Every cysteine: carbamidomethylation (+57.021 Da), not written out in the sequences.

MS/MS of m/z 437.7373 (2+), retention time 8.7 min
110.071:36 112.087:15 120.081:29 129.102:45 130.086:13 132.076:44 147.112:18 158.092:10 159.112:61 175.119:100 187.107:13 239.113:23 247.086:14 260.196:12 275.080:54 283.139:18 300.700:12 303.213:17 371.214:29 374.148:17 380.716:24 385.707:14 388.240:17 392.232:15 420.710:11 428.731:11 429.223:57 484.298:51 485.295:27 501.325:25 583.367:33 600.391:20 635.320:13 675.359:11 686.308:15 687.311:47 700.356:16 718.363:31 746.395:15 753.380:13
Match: NCVIGRR
Estimated probability: 99%
Chemical formula: C34H63N15O10S
Monoisotopic mass: 873.4603 Da
Bonds covered: 5 of 6
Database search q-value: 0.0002
Organism: Homo sapiens
Neutral mass: 873.460 Da
Residues the ladder does not order: G5-R6
Peak labels:
110.071 36 unassigned
112.087 15 imm. R-NH3
120.081 29 unassigned
129.102 45 unassigned
130.086 13 unassigned
132.076 44 unassigned
147.112 18 unassigned
158.092 10 y1-NH3
159.112 61 unassigned
175.119 100 y1
187.107 13 unassigned
239.113 23 unassigned
247.086 14 a2
260.196 12 unassigned
275.080 54 b2
283.139 18 unassigned
300.700 12 y5^2
303.213 17 unassigned
371.214 29 y3-NH3
374.148 17 b3
380.716 24 y6^2
385.707 14 unassigned
388.240 17 y3
392.232 15 unassigned
420.710 11 unassigned
428.731 11 prec-H2O^2
429.223 57 prec-NH3^2
484.298 51 y4-NH3
485.295 27 unassigned
501.325 25 y4
583.367 33 y5-NH3
600.391 20 y5
635.320 13 unassigned
675.359 11 unassigned
686.308 15 unassigned
687.311 47 unassigned
700.356 16 b6
718.363 31 unassigned
746.395 15 unassigned
753.380 13 unassigned

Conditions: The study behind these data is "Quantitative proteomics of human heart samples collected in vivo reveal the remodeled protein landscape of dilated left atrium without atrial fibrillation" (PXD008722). This one is from Homo sapiens. Sample details: material: right atrium biopsy; clinical group: mitral valve regurgitation; fraction: 11. The enzyme used for digestion was trypsin. Spectra were recorded on Q Exactive using HCD fragmentation.